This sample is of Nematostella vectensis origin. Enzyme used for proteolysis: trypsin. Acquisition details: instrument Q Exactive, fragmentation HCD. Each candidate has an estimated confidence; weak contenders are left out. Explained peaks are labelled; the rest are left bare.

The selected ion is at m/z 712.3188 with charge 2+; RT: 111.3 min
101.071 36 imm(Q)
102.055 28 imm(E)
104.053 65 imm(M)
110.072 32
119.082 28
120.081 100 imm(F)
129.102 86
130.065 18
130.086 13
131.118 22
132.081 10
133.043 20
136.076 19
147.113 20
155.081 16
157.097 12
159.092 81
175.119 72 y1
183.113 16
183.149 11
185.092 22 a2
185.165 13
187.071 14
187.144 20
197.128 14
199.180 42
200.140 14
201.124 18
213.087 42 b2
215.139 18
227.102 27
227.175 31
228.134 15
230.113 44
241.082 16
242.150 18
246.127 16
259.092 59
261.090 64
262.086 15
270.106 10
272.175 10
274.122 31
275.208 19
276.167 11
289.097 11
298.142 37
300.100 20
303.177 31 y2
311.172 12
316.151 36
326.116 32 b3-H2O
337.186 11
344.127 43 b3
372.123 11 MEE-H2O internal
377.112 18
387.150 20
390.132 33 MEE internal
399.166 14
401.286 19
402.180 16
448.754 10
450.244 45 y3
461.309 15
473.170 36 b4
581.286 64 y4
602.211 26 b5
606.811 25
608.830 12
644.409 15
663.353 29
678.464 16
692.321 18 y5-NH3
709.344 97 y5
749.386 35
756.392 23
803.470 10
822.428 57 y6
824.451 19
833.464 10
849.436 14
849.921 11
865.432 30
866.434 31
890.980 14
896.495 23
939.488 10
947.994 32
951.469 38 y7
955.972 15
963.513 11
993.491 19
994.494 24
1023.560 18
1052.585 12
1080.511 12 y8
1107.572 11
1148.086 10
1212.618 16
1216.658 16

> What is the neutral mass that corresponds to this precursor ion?
Taking the proton mass 1.00728 off the m/z and then multiplying by 2 gives 1422.623 Da.

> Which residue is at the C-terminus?
It is arginine (R).

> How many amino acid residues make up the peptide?
Residues: 11.

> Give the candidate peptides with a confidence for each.
[Gln->pyro-Glu]-QTMEEIQMFQR
Match probability: 0.99

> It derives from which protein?
Uncharacterized protein (NEMVEDRAFT_v1g243880, A7SA31), residues 239 to 249.

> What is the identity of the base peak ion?
m/z 120.081 is assigned as imm(F), that is, the immonium ion of phenylalanine.

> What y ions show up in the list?
y1, y2, y3, y4, y5, y6, y7 and y8.

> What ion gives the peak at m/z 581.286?
You are looking at y4 at m/z 581.286, which corresponds to the last 4 residues (MFQR), charge 1+.